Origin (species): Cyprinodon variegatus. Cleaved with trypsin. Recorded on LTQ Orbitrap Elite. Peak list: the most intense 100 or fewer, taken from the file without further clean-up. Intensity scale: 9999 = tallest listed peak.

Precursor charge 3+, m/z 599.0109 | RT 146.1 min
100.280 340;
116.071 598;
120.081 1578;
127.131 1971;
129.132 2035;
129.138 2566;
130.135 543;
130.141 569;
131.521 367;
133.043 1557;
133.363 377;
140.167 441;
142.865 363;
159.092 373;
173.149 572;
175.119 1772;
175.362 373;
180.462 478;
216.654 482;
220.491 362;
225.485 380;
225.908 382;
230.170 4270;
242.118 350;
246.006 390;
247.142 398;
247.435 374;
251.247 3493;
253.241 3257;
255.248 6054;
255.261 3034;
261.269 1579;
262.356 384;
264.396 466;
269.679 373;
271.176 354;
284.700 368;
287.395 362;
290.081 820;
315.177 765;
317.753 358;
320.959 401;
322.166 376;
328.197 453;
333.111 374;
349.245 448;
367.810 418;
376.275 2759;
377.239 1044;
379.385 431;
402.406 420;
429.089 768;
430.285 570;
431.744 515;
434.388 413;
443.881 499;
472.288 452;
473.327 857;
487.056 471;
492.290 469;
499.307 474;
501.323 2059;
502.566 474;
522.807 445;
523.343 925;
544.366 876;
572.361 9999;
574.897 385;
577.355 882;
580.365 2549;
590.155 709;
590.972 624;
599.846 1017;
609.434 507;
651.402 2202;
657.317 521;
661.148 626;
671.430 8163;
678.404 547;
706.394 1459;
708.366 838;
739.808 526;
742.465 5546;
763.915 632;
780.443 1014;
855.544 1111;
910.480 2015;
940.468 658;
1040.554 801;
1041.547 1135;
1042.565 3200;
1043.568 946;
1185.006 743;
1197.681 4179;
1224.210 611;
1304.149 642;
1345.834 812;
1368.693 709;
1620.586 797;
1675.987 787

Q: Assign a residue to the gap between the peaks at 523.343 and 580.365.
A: Gap: 57.022 | Match: glycine (G) | Residue mass: 57.021

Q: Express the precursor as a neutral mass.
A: Multiplying (m/z − 1.00728) by 3 gives a neutral mass of 1794.011 Da.

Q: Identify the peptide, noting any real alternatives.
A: [TMT6plex]-LSAAVALC[Carbamidomethyl]EAGFK[TMT6plex] (high)

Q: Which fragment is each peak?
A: 376.275: y1+ | 523.343: y2+ | 580.365: y3+ | 651.402: y4+ | 780.443: y5+ | 940.468: y6+ | 430.285: b2+ | 501.323: b3+ | 572.361: b4+ | 671.430: b5+ | 742.465: b6+ | 855.544: b7+ | 473.327: a3+ | 544.366: a4+ | 120.081: imm F | 133.043: imm C(cam) | 230.170: tag ion | 127.131: tag reporter | 129.132: tag reporter | 129.138: tag reporter | 130.135: tag reporter | 130.141: tag reporter

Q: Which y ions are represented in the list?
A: y1, y2, y3, y4, y5 and y6.

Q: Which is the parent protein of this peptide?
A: Valine--tRNA ligase (A0A3Q2DI65), residues 997 to 1009.

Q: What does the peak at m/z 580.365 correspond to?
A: The signal at m/z 580.365 is annotated y3+: the last 3 residues (GFK), charge 1+.

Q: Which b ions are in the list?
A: b2, b3, b4, b5, b6 and b7.